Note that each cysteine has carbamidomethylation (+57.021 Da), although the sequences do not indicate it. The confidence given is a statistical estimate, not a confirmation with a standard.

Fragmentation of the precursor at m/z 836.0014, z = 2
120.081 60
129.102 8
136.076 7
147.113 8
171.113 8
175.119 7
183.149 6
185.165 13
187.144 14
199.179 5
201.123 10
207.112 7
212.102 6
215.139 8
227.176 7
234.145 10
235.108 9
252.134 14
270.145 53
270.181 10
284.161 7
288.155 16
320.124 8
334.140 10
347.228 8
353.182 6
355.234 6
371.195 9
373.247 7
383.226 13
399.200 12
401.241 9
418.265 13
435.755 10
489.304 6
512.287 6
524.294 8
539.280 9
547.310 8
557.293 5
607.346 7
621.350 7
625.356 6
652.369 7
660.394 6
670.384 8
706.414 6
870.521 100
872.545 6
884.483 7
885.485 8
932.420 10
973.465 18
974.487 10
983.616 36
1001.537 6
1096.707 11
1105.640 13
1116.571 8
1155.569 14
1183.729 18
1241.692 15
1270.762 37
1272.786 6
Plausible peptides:
1. VSTISSIIPLLEATVK: firm
Elemental formula: C76H135N17O24
Explained intensity: 51%
Protein match: Uncharacterized protein (Esi_0161_0060, D7FLV5)
Organism: Ectocarpus siliculosus
Stretches of unproven order: V1-T3, P9-L10, T14-V15
Assigned peaks: 147.11 y1, 347.23 y3, 418.27 y4, 547.31 y5, 660.39 y6, 870.52 y8, 983.62 y9, 1096.71 y10, 1183.73 y11, 1270.76 y12, 288.16 b3, 401.24 b4, 129.10 y1-18, 270.15 b3-18, 383.23 b4-18, 557.29 b6-18, 670.38 b7-18, 373.25 a4, 187.14 TI-28 internal, 199.18 II-28 internal, 201.12 IS internal, 215.14 TI internal, 227.18 II internal, 625.36 PLLEAT internal

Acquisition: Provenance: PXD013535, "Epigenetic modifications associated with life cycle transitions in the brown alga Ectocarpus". The sample was taken from Ectocarpus siliculosus. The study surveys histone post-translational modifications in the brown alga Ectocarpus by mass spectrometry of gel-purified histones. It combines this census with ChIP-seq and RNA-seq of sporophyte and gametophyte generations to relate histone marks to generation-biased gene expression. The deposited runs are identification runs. Experimental condition: strain: Ec32; material: histones from isolated nuclei; extract: acid-extracted histones, SDS-PAGE gel band, protease digest. The protease here was trypsin. Fragmentation by HCD; spectra measured on Q Exactive HF-X.